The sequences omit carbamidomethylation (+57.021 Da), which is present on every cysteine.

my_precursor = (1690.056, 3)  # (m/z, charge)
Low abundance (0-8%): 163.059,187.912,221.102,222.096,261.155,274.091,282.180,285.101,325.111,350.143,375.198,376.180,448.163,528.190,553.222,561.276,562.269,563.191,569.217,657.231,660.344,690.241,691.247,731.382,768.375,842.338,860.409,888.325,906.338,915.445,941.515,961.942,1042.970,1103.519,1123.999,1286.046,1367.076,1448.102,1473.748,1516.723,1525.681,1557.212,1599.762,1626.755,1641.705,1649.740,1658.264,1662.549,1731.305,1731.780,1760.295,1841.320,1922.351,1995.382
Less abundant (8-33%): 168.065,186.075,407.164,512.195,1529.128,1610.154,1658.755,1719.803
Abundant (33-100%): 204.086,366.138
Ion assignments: nothing assigned
Shortlist: no reliable match

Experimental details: Enzyme: trypsin. Fragmentation was carried out by HCD.